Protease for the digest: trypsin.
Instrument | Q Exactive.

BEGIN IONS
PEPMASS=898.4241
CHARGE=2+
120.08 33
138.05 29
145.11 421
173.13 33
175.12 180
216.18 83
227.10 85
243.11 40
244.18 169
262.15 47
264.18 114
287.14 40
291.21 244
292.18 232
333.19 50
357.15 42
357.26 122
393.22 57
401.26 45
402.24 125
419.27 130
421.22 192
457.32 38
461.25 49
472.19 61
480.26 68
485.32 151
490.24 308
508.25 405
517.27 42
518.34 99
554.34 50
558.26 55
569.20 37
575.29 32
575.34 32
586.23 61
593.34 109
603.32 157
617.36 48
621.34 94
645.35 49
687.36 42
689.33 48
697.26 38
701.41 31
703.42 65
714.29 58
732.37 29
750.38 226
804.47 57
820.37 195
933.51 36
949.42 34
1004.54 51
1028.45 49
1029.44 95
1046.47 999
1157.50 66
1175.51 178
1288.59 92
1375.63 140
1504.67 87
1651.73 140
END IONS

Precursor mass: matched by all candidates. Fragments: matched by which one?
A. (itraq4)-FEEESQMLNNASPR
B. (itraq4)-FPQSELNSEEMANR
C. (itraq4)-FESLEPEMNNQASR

The answer is (itraq4)-FESLEPEMNNQASR, option C. Matched b and y ions by option: 5 for A, 3 for B and 18 for C.

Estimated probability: 99%
Ions assigned: 175.12 y1+ +R | 262.15 y2+ +S | 333.19 y3+ +A | 461.25 y4+ +Q | 575.29 y5+ +N | 689.33 y6+ +N | 820.37 y7+ +M | 949.42 y8+ +E | 1046.47 y9+ +P | 1175.51 y10+ +E | 1288.59 y11+ +L | 1375.63 y12+ +S | 1504.67 y13+ +E | 292.18 b1+ +(itraq4)-F | 421.22 b2+ +E | 508.25 b3+ +S | 621.34 b4+ +L | 750.38 b5+ +E | 558.26 y5-NH3+ | 1028.45 y9-H2O+ | 1029.44 y9-NH3+ | 1157.50 y10-H2O+ | 490.24 b3-H2O+ | 603.32 b4-H2O+ | 732.37 b5-H2O+ | 264.18 a1+ | 393.22 a2+ | 480.26 a3+ | 593.34 a4+ | 227.10 int. EP | 243.11 int. NQ | 287.14 int. QAS | 357.15 int. NNQ | 472.19 int. PEMN | 586.23 int. PEMNN | 714.29 int. PEMNNQ | 120.08 imm. F | 145.11 whole tag